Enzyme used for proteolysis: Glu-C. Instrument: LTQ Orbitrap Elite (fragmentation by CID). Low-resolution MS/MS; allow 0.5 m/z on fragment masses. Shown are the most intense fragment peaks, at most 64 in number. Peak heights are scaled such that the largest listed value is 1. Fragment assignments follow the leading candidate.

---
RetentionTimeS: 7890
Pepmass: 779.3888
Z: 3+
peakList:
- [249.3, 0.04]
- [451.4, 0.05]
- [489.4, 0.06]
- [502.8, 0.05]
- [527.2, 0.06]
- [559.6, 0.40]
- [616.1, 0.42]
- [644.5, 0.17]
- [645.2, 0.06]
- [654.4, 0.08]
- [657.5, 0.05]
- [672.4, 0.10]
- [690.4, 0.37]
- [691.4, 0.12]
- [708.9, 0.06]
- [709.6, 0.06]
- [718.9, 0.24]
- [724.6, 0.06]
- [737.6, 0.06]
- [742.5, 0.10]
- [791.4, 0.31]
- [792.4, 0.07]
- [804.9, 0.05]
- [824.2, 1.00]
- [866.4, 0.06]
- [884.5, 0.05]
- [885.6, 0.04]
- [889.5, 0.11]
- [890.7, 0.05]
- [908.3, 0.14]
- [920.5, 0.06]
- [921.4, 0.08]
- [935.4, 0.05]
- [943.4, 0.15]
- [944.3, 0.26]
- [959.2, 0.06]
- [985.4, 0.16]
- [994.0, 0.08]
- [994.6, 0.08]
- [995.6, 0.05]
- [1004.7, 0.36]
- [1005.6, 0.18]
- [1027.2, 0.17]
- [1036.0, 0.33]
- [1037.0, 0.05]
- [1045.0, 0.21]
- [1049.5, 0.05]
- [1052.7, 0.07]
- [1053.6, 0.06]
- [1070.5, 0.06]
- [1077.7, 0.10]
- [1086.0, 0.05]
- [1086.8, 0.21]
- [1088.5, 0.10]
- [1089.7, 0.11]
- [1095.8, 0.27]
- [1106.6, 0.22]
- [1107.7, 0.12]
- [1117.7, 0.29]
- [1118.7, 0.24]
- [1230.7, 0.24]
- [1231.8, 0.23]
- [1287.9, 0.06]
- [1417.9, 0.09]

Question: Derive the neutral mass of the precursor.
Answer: Result 2335.145 Da; calc: (m/z − 1.00728) × 3.

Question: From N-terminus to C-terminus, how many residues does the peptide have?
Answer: Its length is 22 residues.

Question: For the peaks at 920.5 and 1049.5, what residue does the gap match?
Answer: Observed difference: 129.0. Matching residue: glutamate (E). Residue mass: 129.0.

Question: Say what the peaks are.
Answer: 249.3 is y2 +TE, 690.4 is y7, 791.4 is y8 +T, 920.5 is y9 +E, 1049.5 is y10 +E, 1106.6 is y11 +G, 742.5 is b7, 889.5 is b8 +F, 1004.7 is b9 +D, 502.8 is b9^2, 1117.7 is b10 +L, 559.6 is b10^2, 1230.7 is b11 +L, 616.1 is b11^2, 644.5 is b12^2 +G, 708.9 is b13^2 +E, 824.2 is b15^2 +ET, 908.3 is b17^2 +PA, 943.4 is b18^2 +A, 994.0 is b19^2 +T, 1045.0 is b20^2 +T, 672.4 is y7-18, 1088.5 is y11-18, 724.6 is b7-18, 1089.7 is a10, 1036.0 is b20-18^2 or b20-17^2, 691.4 is y7 iso1, 792.4 is y8 iso1, 1005.6 is b9 iso1, 1107.7 is y11 iso1, 1118.7 is b10 iso1, 1231.8 is b11 iso1

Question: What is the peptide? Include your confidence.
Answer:
* (+42.01)-SVASKNLFDLLGEETPAATTTE | high